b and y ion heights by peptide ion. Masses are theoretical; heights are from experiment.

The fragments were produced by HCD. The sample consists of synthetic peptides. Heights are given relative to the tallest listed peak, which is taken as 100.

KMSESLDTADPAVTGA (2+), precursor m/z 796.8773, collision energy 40
```
	147.076;49.0 [y2]
	248.124;51.0 [y3]
	260.143;8.0 [b2]
	347.175;8.0 [b3]
	446.708;7.0 [b8²⁺]
	476.217;14.0 [b4]
	515.282;10.0 [y6]
	563.249;15.0 [b5]
	676.333;25.0 [b6]
	791.360;45.0 [b7]
	892.408;11.0 [b8]
	963.445;20.0 [b9]
	1078.472;100.0 [b10]
	1246.580;13.0 [y13]
```

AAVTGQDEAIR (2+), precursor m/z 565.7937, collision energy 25
```
	143.081;20.0 [b2]
	175.119;9.0 [y1]
	242.150;37.0 [b3]
	288.203;3.0 [y2]
	343.198;25.0 [b4]
	359.240;5.0 [y3]
	366.188;2.0 [y6²⁺]
	394.698;2.0 [y7²⁺]
	400.219;3.0 [b5]
	445.222;35.0 [y8²⁺]
	488.283;7.0 [y4]
	494.757;55.0 [y9²⁺]
	528.278;3.0 [b6]
	530.275;5.0 [y10²⁺]
	603.310;16.0 [y5]
	731.368;15.0 [y6]
	788.390;74.0 [y7]
	889.437;100.0 [y8]
	956.468;1.0 [b10]
	988.506;12.0 [y9]
```

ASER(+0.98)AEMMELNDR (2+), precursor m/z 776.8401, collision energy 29
```
	159.076;7.0 [b2]
	175.119;10.0 [y1]
	288.119;6.0 [b3]
	290.146;5.0 [y2]
	404.189;17.0 [y3]
	445.204;6.0 [b4]
	516.241;2.0 [b5]
	517.273;21.0 [y4]
	645.284;2.0 [b6]
	646.315;33.0 [y5]
	777.356;57.0 [y6]
	908.396;59.0 [y7]
	1037.439;80.0 [y8]
	1108.476;100.0 [y9]
	1265.561;2.0 [y10]
```

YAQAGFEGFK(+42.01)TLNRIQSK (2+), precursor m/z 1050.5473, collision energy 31
```
	234.145;26.0 [y2]
	235.108;22.0 [b2]
	362.203;9.0 [y3]
	363.166;61.0 [b3]
	434.203;11.0 [b4]
	631.389;9.0 [y5]
	667.383;19.0 [y11²⁺]
	745.432;32.0 [y6]
	805.438;24.0 [y13²⁺]
	833.949;34.0 [y14²⁺]
	858.516;32.0 [y7]
	869.468;49.0 [y15²⁺]
	933.497;34.0 [y16²⁺]
	933.979;24.0 [b16²⁺]
	959.563;56.0 [y8]
	969.016;30.0 [y17²⁺]
	1129.669;41.0 [y9]
	1276.737;20.0 [y10]
	1333.759;100.0 [y11]
	1462.801;61.0 [y12]
	1609.870;32.0 [y13]
	1625.807;7.0 [b14]
	1666.891;60.0 [y14]
	1737.928;28.0 [y15]
```

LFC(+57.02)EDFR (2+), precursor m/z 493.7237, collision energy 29
```
	175.119;4.0 [y1]
	261.160;10.0 [b2]
	322.187;43.0 [y2]
	363.647;9.0 [y5²⁺]
	421.190;2.0 [b3]
	437.182;5.0 [y6²⁺]
	437.214;5.0 [y3]
	566.257;17.0 [y4]
	726.288;100.0 [y5]
	873.356;30.0 [y6]
```

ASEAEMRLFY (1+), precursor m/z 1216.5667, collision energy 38
```
	159.076;28.2 [b2]
	288.119;100.0 [b3]
	329.150;16.9 [y2]
	359.156;67.6 [b4]
	488.199;63.4 [b5]
	598.335;23.9 [y4]
	619.239;12.7 [b6]
	729.375;97.2 [y5]
	775.340;71.8 [b7]
	888.424;12.7 [b8]
	929.455;53.5 [y7]
	1035.493;25.3 [b9]
```